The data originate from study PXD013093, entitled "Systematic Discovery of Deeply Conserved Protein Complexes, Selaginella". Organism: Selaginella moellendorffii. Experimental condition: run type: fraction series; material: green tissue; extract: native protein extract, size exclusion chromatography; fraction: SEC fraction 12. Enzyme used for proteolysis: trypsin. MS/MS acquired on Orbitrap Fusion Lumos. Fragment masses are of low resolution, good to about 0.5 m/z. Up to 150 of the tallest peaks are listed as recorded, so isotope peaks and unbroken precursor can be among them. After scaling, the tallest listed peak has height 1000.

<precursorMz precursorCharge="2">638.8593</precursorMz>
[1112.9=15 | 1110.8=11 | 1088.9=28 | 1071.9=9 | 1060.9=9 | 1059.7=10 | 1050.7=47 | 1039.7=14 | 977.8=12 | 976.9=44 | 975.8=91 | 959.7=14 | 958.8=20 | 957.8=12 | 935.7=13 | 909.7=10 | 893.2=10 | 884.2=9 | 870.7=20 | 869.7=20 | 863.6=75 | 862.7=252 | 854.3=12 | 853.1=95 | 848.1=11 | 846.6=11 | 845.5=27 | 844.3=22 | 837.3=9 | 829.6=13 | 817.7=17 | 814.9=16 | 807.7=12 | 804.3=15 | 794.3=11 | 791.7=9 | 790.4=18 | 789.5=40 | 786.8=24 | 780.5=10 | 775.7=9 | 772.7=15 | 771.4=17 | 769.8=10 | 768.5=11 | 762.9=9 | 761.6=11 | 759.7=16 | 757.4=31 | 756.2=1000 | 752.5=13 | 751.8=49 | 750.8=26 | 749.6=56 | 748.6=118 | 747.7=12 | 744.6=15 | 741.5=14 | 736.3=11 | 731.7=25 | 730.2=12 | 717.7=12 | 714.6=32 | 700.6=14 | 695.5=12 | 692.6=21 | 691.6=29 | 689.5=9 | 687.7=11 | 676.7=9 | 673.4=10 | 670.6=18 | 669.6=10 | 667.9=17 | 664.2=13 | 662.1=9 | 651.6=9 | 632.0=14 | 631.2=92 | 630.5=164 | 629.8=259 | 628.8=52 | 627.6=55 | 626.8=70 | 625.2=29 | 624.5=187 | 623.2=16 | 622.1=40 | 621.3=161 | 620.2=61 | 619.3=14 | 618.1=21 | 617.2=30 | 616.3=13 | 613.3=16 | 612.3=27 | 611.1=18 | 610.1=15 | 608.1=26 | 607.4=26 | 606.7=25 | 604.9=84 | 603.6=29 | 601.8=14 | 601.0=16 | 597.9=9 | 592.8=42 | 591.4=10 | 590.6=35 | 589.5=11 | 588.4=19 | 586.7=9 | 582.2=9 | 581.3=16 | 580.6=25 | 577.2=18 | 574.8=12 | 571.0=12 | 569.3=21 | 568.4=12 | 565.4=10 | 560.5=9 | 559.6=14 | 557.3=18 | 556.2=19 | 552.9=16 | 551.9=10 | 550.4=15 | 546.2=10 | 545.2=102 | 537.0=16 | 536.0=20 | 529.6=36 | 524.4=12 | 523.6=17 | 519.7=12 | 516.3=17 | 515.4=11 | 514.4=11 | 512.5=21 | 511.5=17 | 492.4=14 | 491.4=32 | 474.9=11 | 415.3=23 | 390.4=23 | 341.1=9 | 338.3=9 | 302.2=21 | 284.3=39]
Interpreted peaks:
y4 390.4
y5 491.4
y6 590.6
y7 691.6
y8 748.6
y9 862.7
y10 975.8
y11^2 545.2
b4 415.3
b5 529.6
b3-H2O 284.3
b5-NH3 512.5
b9-H2O 869.7
parent-H2O^2 629.8
y8 iso1 749.6
y9 iso1 863.6
y10 iso1 976.9
Peptide: TSLLNGTVTATAK
Probability correct: 99%
Chemical formula: C54H97N15O20
Share of listed intensity explained: 24%
Bonds covered: 8 of 12
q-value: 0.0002